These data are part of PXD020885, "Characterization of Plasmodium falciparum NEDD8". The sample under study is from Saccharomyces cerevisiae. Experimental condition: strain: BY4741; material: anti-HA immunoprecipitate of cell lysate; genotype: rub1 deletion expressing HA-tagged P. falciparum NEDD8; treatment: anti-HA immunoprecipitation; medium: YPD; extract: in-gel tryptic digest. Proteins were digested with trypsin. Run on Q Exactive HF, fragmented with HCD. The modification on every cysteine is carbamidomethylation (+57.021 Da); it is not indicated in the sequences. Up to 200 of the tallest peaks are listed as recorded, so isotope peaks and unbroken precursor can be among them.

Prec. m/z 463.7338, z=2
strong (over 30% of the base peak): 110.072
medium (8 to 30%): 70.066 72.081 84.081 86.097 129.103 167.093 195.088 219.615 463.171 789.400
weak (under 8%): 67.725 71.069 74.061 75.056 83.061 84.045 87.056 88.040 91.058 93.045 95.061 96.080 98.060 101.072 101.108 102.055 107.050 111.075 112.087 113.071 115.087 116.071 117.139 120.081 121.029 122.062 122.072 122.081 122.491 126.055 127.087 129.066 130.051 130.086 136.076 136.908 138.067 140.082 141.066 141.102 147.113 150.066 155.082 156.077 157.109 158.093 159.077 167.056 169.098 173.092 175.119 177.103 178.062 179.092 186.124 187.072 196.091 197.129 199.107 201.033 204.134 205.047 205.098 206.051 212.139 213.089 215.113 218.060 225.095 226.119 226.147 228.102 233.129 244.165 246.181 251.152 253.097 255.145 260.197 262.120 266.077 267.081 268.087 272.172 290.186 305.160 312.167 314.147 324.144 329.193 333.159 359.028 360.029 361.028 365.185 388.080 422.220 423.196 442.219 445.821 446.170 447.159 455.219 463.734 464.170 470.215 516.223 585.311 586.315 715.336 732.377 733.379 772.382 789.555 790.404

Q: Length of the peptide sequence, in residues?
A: 9 residues.

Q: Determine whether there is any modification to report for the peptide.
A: No.

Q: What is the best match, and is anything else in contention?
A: HGFGAQGPR (confidence 99%)

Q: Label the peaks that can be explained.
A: 70.066 -> immonium P; 71.069 -> immonium P isotope; 84.045 -> immonium Q-NH3; 101.072 -> immonium Q; 110.072 -> immonium H; 111.075 -> immonium H isotope; 112.087 -> immonium R-NH3; 120.081 -> immonium F; 127.087 -> internal-GP-CO; 129.066 -> internal-GA; 155.082 -> internal-GP; 157.109 -> y1-H2O; 158.093 -> y1-NH3; 167.093 -> a2; 175.119 -> y1; 177.103 -> internal-GF-CO; 195.088 -> b2; 196.091 -> b2 isotope; 205.098 -> internal-GF; 255.145 -> y2-NH3; 262.120 -> internal-GFG; 272.172 -> y2; 312.167 -> y3-NH3; 314.147 -> internal-GAQG; 324.144 -> b3-H2O; 329.193 -> y3; 442.219 -> a5; 455.219 -> p-NH3^2; 463.734 -> p^2; 470.215 -> b5; 585.311 -> y6; 586.315 -> y6 isotope; 732.377 -> y7; 733.379 -> y7 isotope; 789.400 -> y8; 790.404 -> y8 isotope

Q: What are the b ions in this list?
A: b2 and b5.

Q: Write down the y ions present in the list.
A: y1, y2, y3, y6, y7 and y8.

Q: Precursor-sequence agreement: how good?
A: The expected m/z is 463.7332, making the error +1.3 ppm.